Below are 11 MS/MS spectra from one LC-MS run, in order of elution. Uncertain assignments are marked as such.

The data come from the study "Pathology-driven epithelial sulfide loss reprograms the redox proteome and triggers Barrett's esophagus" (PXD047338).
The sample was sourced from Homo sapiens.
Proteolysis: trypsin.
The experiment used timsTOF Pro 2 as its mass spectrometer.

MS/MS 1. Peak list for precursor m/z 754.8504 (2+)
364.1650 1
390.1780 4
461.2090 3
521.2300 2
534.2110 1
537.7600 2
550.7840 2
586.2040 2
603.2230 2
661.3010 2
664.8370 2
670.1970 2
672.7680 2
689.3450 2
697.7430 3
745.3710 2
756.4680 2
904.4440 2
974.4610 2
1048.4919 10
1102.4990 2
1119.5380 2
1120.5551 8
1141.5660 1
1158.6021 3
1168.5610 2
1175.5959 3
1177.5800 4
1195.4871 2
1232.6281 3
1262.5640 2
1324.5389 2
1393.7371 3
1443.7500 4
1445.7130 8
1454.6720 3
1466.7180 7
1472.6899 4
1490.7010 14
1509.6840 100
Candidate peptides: {"M[Oxidation]ELAGSNTTASSPAR": "90%"}
PTMs: oxidation on M1
Order not shown by the fragments: M1-E2, G5-S6, N7-T8, T9-R15
Fragment assignments:
364.1650 1 ?
390.1780 4 ?
461.2090 3 b4
521.2300 2 ?
534.2110 1 ?
537.7600 2 ?
550.7840 2 ?
586.2040 2 ?
603.2230 2 ?
661.3010 2 ?
664.8370 2 ?
670.1970 2 ?
672.7680 2 ?
689.3450 2 y7
697.7430 3 ?
745.3710 2 ?
756.4680 2 ?
904.4440 2 y9
974.4610 2 y10-NH3
1048.4919 10 y11
1102.4990 2 y12-NH3
1119.5380 2 y12
1120.5551 8 ?
1141.5660 1 ?
1158.6021 3 ?
1168.5610 2 ?
1175.5959 3 ?
1177.5800 4 ?
1195.4871 2 ?
1232.6281 3 y13
1262.5640 2 ?
1324.5389 2 ?
1393.7371 3 ?
1443.7500 4 ?
1445.7130 8 ?
1454.6720 3 ?
1466.7180 7 ?
1472.6899 4 ?
1490.7010 14 ?
1509.6840 100 ?

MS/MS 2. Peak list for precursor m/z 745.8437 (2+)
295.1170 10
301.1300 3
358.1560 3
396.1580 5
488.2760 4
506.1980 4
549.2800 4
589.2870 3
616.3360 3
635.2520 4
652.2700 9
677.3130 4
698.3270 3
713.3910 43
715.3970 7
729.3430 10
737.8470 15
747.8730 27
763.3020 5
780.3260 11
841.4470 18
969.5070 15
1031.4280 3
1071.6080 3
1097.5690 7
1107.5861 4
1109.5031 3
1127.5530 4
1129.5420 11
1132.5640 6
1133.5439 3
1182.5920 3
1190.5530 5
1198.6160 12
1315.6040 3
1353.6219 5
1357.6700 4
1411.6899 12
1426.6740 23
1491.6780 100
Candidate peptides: {"HYGPGWVSM[Oxidation]ANAGK": "90%"}
PTMs: oxidation on M9
Order not shown by the fragments: P4-M9, A10-K14
Fragment assignments:
295.1170 10 ?
301.1300 3 b2
358.1560 3 b3
396.1580 5 ?
488.2760 4 ?
506.1980 4 ?
549.2800 4 ?
589.2870 3 ?
616.3360 3 ?
635.2520 4 ?
652.2700 9 ?
677.3130 4 y13++
698.3270 3 ?
713.3910 43 ?
715.3970 7 ?
729.3430 10 ?
737.8470 15 ?
747.8730 27 ?
763.3020 5 ?
780.3260 11 ?
841.4470 18 ?
969.5070 15 ?
1031.4280 3 b9
1071.6080 3 ?
1097.5690 7 ?
1107.5861 4 ?
1109.5031 3 ?
1127.5530 4 ?
1129.5420 11 ?
1132.5640 6 ?
1133.5439 3 y11
1182.5920 3 ?
1190.5530 5 y12
1198.6160 12 ?
1315.6040 3 ?
1353.6219 5 y13
1357.6700 4 ?
1411.6899 12 ?
1426.6740 23 ?
1491.6780 100 ?

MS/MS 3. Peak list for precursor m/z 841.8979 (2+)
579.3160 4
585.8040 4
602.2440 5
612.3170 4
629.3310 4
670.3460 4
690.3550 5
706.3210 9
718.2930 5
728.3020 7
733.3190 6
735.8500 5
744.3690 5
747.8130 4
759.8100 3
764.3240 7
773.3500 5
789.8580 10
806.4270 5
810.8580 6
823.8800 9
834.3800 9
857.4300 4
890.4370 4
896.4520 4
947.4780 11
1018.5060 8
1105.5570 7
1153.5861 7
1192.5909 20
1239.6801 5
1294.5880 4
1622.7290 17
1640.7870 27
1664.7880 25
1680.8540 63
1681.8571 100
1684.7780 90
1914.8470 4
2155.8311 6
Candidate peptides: {"ASSSSASSAGALESSLDR": "60%", "another sequence or form": "40%"}
Fragment assignments:
579.3160 4 ?
585.8040 4 ?
602.2440 5 ?
612.3170 4 ?
629.3310 4 ?
670.3460 4 ?
690.3550 5 ?
706.3210 9 ?
718.2930 5 b9-H2O
728.3020 7 ?
733.3190 6 ?
735.8500 5 ?
744.3690 5 ?
747.8130 4 ?
759.8100 3 ?
764.3240 7 ?
773.3500 5 ?
789.8580 10 ?
806.4270 5 ?
810.8580 6 ?
823.8800 9 ?
834.3800 9 ?
857.4300 4 ?
890.4370 4 ?
896.4520 4 ?
947.4780 11 y9
1018.5060 8 y10
1105.5570 7 y11
1153.5861 7 ?
1192.5909 20 y12
1239.6801 5 ?
1294.5880 4 ?
1622.7290 17 ?
1640.7870 27 ?
1664.7880 25 ?
1680.8540 63 ?
1681.8571 100 ?
1684.7780 90 ?
1914.8470 4 ?
2155.8311 6 ?

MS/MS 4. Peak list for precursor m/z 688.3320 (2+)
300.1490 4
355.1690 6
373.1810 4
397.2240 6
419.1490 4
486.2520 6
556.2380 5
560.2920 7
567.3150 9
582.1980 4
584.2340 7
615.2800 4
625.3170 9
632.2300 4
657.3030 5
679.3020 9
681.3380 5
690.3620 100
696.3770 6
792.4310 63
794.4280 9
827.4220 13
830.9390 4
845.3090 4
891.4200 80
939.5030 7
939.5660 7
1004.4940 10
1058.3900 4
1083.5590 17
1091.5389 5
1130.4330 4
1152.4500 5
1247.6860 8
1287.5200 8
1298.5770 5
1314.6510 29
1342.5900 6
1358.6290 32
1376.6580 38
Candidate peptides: {"YEGSFPAGPPPTR": "90%"}
PTMs: none
Order not shown by the fragments: Y1-E2, G3-S4, P6-G8, P9-R13
Fragment assignments:
300.1490 4 ?
355.1690 6 ?
373.1810 4 ?
397.2240 6 ?
419.1490 4 b4-H2O
486.2520 6 ?
556.2380 5 a5
560.2920 7 ?
567.3150 9 y5
582.1980 4 ?
584.2340 7 b5
615.2800 4 ?
625.3170 9 ?
632.2300 4 ?
657.3030 5 ?
679.3020 9 ?
681.3380 5 ?
690.3620 100 ?
696.3770 6 ?
792.4310 63 y8
794.4280 9 ?
827.4220 13 ?
830.9390 4 ?
845.3090 4 ?
891.4200 80 ?
939.5030 7 y9
939.5660 7 ?
1004.4940 10 ?
1058.3900 4 ?
1083.5590 17 y11
1091.5389 5 ?
1130.4330 4 ?
1152.4500 5 ?
1247.6860 8 ?
1287.5200 8 ?
1298.5770 5 ?
1314.6510 29 ?
1342.5900 6 ?
1358.6290 32 ?
1376.6580 38 ?

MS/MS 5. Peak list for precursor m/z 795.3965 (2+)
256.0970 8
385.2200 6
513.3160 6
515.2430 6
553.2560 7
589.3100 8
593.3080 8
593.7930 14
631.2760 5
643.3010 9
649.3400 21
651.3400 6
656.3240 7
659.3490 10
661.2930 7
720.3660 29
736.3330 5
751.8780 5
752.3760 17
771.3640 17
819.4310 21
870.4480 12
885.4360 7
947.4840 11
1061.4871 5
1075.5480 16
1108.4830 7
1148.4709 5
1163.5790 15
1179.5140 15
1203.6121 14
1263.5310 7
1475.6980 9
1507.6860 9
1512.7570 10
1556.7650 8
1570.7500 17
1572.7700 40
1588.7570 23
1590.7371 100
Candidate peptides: {"DSAIQQQVANLQM[Oxidation]K": "90%"}
PTMs: oxidation on M13
Order not shown by the fragments: D1-I4, N10-K14
Fragment assignments:
256.0970 8 b3-H2O
385.2200 6 ?
513.3160 6 ?
515.2430 6 b5
553.2560 7 ?
589.3100 8 ?
593.3080 8 ?
593.7930 14 y10-NH3++
631.2760 5 ?
643.3010 9 b6
649.3400 21 y5
651.3400 6 ?
656.3240 7 ?
659.3490 10 ?
661.2930 7 ?
720.3660 29 y6
736.3330 5 ?
751.8780 5 ?
752.3760 17 ?
771.3640 17 b7
819.4310 21 y7
870.4480 12 b8
885.4360 7 ?
947.4840 11 y8
1061.4871 5 ?
1075.5480 16 y9
1108.4830 7 ?
1148.4709 5 ?
1163.5790 15 ?
1179.5140 15 ?
1203.6121 14 y10
1263.5310 7 ?
1475.6980 9 ?
1507.6860 9 ?
1512.7570 10 ?
1556.7650 8 ?
1570.7500 17 ?
1572.7700 40 ?
1588.7570 23 ?
1590.7371 100 ?

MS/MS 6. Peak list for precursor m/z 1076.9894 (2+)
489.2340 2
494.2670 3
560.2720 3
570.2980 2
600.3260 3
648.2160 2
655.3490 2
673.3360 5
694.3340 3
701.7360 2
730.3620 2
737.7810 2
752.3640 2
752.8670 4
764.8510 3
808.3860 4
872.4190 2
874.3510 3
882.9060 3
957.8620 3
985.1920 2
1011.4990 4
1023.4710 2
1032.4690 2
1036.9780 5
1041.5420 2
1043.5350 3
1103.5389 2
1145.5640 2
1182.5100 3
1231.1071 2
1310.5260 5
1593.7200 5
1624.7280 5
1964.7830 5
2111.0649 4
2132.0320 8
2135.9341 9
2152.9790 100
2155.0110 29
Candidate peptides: {"SSQVSALGLEAQEDEDPSYK": "90%"}
PTMs: none
Order not shown by the fragments: S1-S5, L7-G8, E10-A11, Q12-D16, P17-K20
Fragment assignments:
489.2340 2 b5
494.2670 3 y4
560.2720 3 b6
570.2980 2 ?
600.3260 3 ?
648.2160 2 ?
655.3490 2 b7-H2O
673.3360 5 ?
694.3340 3 ?
701.7360 2 ?
730.3620 2 b8
737.7810 2 ?
752.3640 2 ?
752.8670 4 ?
764.8510 3 ?
808.3860 4 ?
872.4190 2 ?
874.3510 3 ?
882.9060 3 ?
957.8620 3 ?
985.1920 2 ?
1011.4990 4 ?
1023.4710 2 ?
1032.4690 2 ?
1036.9780 5 ?
1041.5420 2 ?
1043.5350 3 b11
1103.5389 2 ?
1145.5640 2 ?
1182.5100 3 ?
1231.1071 2 ?
1310.5260 5 y11
1593.7200 5 y14
1624.7280 5 ?
1964.7830 5 ?
2111.0649 4 ?
2132.0320 8 ?
2135.9341 9 ?
2152.9790 100 p
2155.0110 29 ?

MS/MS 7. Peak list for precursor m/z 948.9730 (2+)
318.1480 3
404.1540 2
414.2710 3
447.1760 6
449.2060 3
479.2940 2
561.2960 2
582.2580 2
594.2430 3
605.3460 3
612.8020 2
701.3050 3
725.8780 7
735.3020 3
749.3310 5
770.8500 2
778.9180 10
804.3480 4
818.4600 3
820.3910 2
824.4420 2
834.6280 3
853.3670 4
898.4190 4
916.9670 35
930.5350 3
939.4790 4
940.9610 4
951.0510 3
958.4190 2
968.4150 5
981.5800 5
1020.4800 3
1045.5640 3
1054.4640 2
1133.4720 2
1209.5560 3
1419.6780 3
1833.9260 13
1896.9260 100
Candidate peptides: {"AM[Oxidation]VEYEIDLQKM[Oxidation]PLGK": "90%"}
PTMs: oxidation on M2 and oxidation on M12
Order not shown by the fragments: A1-V3, Y5-I7, L9-K11, P13-K16
Fragment assignments:
318.1480 3 b3
404.1540 2 ?
414.2710 3 y4
447.1760 6 ?
449.2060 3 ?
479.2940 2 ?
561.2960 2 y5
582.2580 2 ?
594.2430 3 ?
605.3460 3 ?
612.8020 2 ?
701.3050 3 ?
725.8780 7 y12++
735.3020 3 ?
749.3310 5 ?
770.8500 2 ?
778.9180 10 ?
804.3480 4 ?
818.4600 3 ?
820.3910 2 ?
824.4420 2 ?
834.6280 3 ?
853.3670 4 ?
898.4190 4 ?
916.9670 35 p-CH4SO++
930.5350 3 y8
939.4790 4 ?
940.9610 4 ?
951.0510 3 ?
958.4190 2 ?
968.4150 5 ?
981.5800 5 ?
1020.4800 3 ?
1045.5640 3 y9
1054.4640 2 ?
1133.4720 2 ?
1209.5560 3 ?
1419.6780 3 b12-CH4SO
1833.9260 13 ?
1896.9260 100 p

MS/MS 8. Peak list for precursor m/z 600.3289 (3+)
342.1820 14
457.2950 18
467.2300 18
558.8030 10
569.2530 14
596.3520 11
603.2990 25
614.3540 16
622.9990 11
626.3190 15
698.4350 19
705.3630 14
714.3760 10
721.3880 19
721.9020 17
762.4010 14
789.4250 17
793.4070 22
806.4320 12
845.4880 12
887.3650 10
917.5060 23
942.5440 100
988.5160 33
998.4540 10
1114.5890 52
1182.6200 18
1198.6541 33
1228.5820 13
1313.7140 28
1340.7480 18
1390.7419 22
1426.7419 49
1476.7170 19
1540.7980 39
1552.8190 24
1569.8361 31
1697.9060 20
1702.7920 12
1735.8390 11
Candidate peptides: {"ASAQTLLGDPFLQPGKR": "90%"}
PTMs: none
Order not shown by the fragments: A1-A3, Q4-T5, G8-D9, L12-Q13, P14-R17
Fragment assignments:
342.1820 14 ?
457.2950 18 y4
467.2300 18 ?
558.8030 10 ?
569.2530 14 ?
596.3520 11 ?
603.2990 25 ?
614.3540 16 y11++
622.9990 11 ?
626.3190 15 ?
698.4350 19 y6
705.3630 14 ?
714.3760 10 ?
721.3880 19 ?
721.9020 17 ?
762.4010 14 ?
789.4250 17 ?
793.4070 22 ?
806.4320 12 ?
845.4880 12 y7
887.3650 10 ?
917.5060 23 ?
942.5440 100 y8
988.5160 33 ?
998.4540 10 ?
1114.5890 52 y10
1182.6200 18 ?
1198.6541 33 ?
1228.5820 13 ?
1313.7140 28 ?
1340.7480 18 y12
1390.7419 22 ?
1426.7419 49 ?
1476.7170 19 ?
1540.7980 39 ?
1552.8190 24 y14-NH3
1569.8361 31 y14
1697.9060 20 ?
1702.7920 12 ?
1735.8390 11 ?

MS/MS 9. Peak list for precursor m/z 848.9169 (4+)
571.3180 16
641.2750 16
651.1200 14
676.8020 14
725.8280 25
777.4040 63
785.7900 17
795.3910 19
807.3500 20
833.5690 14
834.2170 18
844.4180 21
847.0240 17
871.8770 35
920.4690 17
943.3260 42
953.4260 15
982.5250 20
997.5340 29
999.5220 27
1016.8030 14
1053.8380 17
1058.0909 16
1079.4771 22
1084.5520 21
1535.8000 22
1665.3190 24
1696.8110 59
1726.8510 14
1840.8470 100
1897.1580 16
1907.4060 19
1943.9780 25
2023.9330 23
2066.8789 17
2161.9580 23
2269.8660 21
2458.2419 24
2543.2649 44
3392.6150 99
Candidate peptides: {"KM[Oxidation]GEDM[Oxidation]HTIGFGIYEVPEELSGQTNIHLSK": "60%", "another sequence or form": "40%"}
Fragment assignments:
571.3180 16 ?
641.2750 16 ?
651.1200 14 ?
676.8020 14 ?
725.8280 25 ?
777.4040 63 ?
785.7900 17 ?
795.3910 19 ?
807.3500 20 ?
833.5690 14 ?
834.2170 18 ?
844.4180 21 p-H2O++++
847.0240 17 ?
871.8770 35 ?
920.4690 17 ?
943.3260 42 ?
953.4260 15 ?
982.5250 20 ?
997.5340 29 y9
999.5220 27 ?
1016.8030 14 ?
1053.8380 17 b28+++
1058.0909 16 ?
1079.4771 22 ?
1084.5520 21 ?
1535.8000 22 y14-NH3
1665.3190 24 ?
1696.8110 59 p++
1726.8510 14 ?
1840.8470 100 b16
1897.1580 16 ?
1907.4060 19 ?
1943.9780 25 y17
2023.9330 23 ?
2066.8789 17 b18
2161.9580 23 ?
2269.8660 21 ?
2458.2419 24 ?
2543.2649 44 ?
3392.6150 99 p

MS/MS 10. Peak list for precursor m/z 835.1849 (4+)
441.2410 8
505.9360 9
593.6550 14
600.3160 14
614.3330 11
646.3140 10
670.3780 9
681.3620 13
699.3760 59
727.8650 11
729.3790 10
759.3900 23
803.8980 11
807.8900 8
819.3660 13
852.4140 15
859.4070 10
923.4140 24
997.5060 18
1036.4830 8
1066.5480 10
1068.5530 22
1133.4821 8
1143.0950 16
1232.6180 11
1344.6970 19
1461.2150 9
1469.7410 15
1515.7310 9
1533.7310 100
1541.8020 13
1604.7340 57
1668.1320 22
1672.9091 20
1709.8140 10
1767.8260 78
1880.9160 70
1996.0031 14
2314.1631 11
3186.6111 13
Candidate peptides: {"VKWDAVPGASGYLILYAPLTEGLAGDEKEM[Oxidation]K": "90%"}
PTMs: oxidation on M30
Order not shown by the fragments: V1-A5, P7-G11, Y12-L13, Y16-A17, P18-G22, A24-K31
Fragment assignments:
441.2410 8 ?
505.9360 9 ?
593.6550 14 ?
600.3160 14 b5
614.3330 11 ?
646.3140 10 ?
670.3780 9 ?
681.3620 13 b6-H2O
699.3760 59 b6
727.8650 11 ?
729.3790 10 b14++
759.3900 23 ?
803.8980 11 ?
807.8900 8 ?
819.3660 13 ?
852.4140 15 ?
859.4070 10 y8-CH4SO
923.4140 24 y8
997.5060 18 y18++
1036.4830 8 y9
1066.5480 10 ?
1068.5530 22 b11
1133.4821 8 ?
1143.0950 16 b22-NH3++
1232.6180 11 ?
1344.6970 19 b13
1461.2150 9 ?
1469.7410 15 y14-CH4SO
1515.7310 9 y14-H2O
1533.7310 100 y14
1541.8020 13 ?
1604.7340 57 ?
1668.1320 22 ?
1672.9091 20 ?
1709.8140 10 ?
1767.8260 78 y16
1880.9160 70 y17
1996.0031 14 ?
2314.1631 11 ?
3186.6111 13 ?

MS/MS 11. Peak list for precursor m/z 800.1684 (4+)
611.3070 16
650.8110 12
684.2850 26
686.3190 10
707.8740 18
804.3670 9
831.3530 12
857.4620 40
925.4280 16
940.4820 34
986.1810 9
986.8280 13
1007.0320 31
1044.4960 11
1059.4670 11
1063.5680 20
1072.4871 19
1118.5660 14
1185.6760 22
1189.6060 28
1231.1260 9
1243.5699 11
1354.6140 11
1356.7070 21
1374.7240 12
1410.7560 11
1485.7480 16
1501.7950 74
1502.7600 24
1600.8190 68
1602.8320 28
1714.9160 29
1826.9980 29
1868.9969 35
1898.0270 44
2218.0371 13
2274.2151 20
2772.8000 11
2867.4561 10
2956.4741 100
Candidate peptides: {"IQPGSQQADFLDALIVSM[Oxidation]DVIQHETIGKK": "90%"}
PTMs: oxidation on M18
Order not shown by the fragments: I1-Q2, P3-Q6, Q7-D9, M18-K29
Fragment assignments:
611.3070 16 b6
650.8110 12 ?
684.2850 26 ?
686.3190 10 ?
707.8740 18 y12++
804.3670 9 ?
831.3530 12 ?
857.4620 40 y15++
925.4280 16 b9
940.4820 34 ?
986.1810 9 y27+++
986.8280 13 ?
1007.0320 31 y18++
1044.4960 11 a10
1059.4670 11 ?
1063.5680 20 y19++
1072.4871 19 b10
1118.5660 14 ?
1185.6760 22 ?
1189.6060 28 ?
1231.1260 9 ?
1243.5699 11 ?
1354.6140 11 b13-NH3
1356.7070 21 ?
1374.7240 12 ?
1410.7560 11 ?
1485.7480 16 ?
1501.7950 74 y13
1502.7600 24 ?
1600.8190 68 y14
1602.8320 28 ?
1714.9160 29 ?
1826.9980 29 y16
1868.9969 35 ?
1898.0270 44 y17
2218.0371 13 ?
2274.2151 20 ?
2772.8000 11 ?
2867.4561 10 ?
2956.4741 100 y27